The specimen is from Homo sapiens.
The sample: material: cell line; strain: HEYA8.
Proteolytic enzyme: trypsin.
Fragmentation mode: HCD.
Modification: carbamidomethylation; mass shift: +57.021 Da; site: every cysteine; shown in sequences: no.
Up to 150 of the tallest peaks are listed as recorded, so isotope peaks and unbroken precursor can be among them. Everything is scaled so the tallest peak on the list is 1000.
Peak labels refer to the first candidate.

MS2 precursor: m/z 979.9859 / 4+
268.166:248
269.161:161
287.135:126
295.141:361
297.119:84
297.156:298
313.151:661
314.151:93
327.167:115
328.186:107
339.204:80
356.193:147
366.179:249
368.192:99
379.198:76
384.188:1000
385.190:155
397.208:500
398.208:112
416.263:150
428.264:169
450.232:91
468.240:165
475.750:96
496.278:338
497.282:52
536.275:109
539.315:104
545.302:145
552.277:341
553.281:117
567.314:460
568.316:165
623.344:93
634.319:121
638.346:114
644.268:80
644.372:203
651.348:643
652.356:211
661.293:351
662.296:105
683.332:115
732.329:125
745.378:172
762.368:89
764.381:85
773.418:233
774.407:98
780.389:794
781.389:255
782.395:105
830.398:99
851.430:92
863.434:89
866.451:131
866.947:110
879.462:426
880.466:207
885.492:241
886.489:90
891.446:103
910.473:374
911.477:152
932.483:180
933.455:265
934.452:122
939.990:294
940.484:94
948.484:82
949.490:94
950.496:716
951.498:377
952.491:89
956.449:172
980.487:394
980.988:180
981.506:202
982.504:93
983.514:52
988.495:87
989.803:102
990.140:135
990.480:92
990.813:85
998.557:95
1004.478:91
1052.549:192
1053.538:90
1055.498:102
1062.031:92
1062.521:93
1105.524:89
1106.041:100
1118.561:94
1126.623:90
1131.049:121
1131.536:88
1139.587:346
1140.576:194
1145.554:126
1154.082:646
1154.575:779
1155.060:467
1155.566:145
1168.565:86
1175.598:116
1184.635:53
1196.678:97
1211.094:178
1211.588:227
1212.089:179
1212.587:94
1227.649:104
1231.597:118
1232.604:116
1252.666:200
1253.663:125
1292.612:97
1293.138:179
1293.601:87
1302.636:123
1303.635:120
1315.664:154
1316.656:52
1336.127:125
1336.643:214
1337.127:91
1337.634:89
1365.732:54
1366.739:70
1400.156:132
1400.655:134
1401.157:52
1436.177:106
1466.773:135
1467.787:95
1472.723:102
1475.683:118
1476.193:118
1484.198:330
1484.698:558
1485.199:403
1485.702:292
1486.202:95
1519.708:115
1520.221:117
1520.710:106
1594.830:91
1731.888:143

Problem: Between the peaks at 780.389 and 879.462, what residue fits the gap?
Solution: Peak-to-peak difference 99.073; matches valine (V), residue mass 99.068.

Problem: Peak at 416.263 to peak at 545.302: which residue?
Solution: The gap equals 129.039 and corresponds to glutamate (E), which has a residue mass of 129.043.

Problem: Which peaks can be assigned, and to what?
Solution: PAV internal 268.166 | SQA internal 287.135 | b3-H2O 295.141 | QAP internal 297.156 | b3 313.151 | b3+i 314.151 | VEV internal 328.186 | APAV internal 339.204 | a4 356.193 | b4-H2O 366.179 | QAPA internal 368.192 | b4 384.188 | b4+i 385.190 | PAVE internal 397.208 | PAVE internal+i 398.208 | y3 416.263 | PAVEV internal 496.278 | PAVEV internal+i 497.282 | y4 545.302 | b6 552.277 | b6+i 553.281 | PAVEVA internal 567.314 | PAVEVA internal+i 568.316 | b7-NH3 634.319 | y5 644.372 | b7 651.348 | b7+i 652.356 | b8-H2O 762.368 | y6 773.418 | b8 780.389 | b8+i 781.389 | b8+2i 782.395 | y15^2 866.451 | y15^2+i 866.947 | b9 879.462 | b9+i 880.466 | y7 910.473 | y7+i 911.477 | b10-H2O 932.483 | b10-NH3 933.455 | b10-NH3+i 934.452 | b10 950.496 | b10+i 951.498 | y17^2 988.495 | y27^3 989.803 | y27^3+i 990.140 | y27^3+2i 990.480 | y27^3+3i 990.813 | y9 1052.549 | y18^2 1062.031 | y19^2 1105.524 | b12 1118.561 | y10 1139.587 | y20-NH3^2 1145.554 | y20^2 1154.082 | y20^2+i 1154.575 | b13 1175.598 | y21^2 1211.094 | y21^2+i 1211.588 | y21^2+2i 1212.089 | y21^2+3i 1212.587 | y11 1252.666 | y11+i 1253.663 | y22^2 1292.612 | b15-H2O 1315.664 | b15-H2O+i 1316.656 | y23^2 1336.127 | y12 1365.732 | y12+i 1366.739 | y25^2 1400.156 | y25^2+i 1400.655 | y25^2+2i 1401.157 | y13 1466.773 | y13+i 1467.787 | y27-NH3^2 1475.683 | y27-NH3^2+i 1476.193 | y27^2 1484.198 | y27^2+i 1484.698 | y27^2+2i 1485.199 | y27^2+3i 1485.702 | y28^2 1519.708 | y28^2+i 1520.221 | y28^2+2i 1520.710 | y14 1594.830 | y15 1731.888

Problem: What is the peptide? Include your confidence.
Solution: PSQAPAVEVAPAGASYNPSFEDHQTLLSAAHEVELQR (99%)

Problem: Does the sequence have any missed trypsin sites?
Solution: Count: 0.